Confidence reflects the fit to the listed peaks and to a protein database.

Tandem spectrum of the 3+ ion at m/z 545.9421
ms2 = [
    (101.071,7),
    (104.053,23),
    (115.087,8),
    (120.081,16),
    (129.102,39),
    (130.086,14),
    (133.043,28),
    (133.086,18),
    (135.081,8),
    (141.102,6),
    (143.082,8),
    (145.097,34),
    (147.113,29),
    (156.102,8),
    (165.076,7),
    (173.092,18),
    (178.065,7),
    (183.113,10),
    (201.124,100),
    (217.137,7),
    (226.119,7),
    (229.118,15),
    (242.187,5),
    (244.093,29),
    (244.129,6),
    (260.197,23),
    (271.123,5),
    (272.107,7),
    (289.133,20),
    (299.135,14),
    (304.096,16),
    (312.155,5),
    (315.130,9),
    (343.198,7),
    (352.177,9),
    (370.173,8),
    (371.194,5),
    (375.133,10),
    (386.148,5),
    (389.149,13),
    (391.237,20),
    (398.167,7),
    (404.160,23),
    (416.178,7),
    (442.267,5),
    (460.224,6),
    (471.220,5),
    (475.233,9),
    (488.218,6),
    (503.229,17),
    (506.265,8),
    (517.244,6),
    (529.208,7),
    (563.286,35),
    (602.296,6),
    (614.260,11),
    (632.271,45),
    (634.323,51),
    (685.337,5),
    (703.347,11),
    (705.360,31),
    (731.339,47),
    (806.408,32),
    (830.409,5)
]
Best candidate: DIC[+57.0215]KDVVTAAGDMLK - secure, 99%
PTMs: carbamidomethylation on C3
Molecular formula: C68H118N18O24S2
Precursor error: +2.3 ppm
Explained intensity: 79%
Bonds covered: 13 of 14
From protein: Prosaposin (PSAP, P07602)
Position in protein: 64-78
Organism: Homo sapiens
Precursor neutral mass: 1634.804 Da
Order not fixed by the main ion series: D1-I2
What each peak is:
| m/z | ion |
|---|---|
| 104.053 | imm. M |
| 115.087 | internal AA-CO |
| 129.102 | y1-H2O |
| 130.086 | y1-NH3 |
| 133.043 | imm. C(cam) |
| 143.082 | internal AA |
| 145.097 | internal TA-CO |
| 147.113 | y1 |
| 173.092 | internal TA |
| 201.124 | a2 |
| 229.118 | b2 |
| 242.187 | y2-H2O |
| 244.093 | internal AGD |
| 244.129 | internal KD |
| 260.197 | y2 |
| 289.133 | internal C[+57.0215]K |
| 304.096 | internal GDM |
| 315.130 | internal AAGD |
| 343.198 | internal KDV |
| 375.133 | internal AGDM |
| 389.149 | b3 |
| 391.237 | y3 |
| 404.160 | internal C[+57.0215]KD |
| 442.267 | internal KDVV |
| 503.229 | internal C[+57.0215]KDV |
| 506.265 | y4 |
| 517.244 | b4 |
| 563.286 | y5 |
| 614.260 | b5-H2O |
| 632.271 | b5 |
| 634.323 | y6 |
| 703.347 | a6 |
| 705.360 | y7 |
| 731.339 | b6 |
| 806.408 | y8 |
| 830.409 | b7 |

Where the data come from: The sample was prepared from Homo sapiens. The fragments were produced by HCD.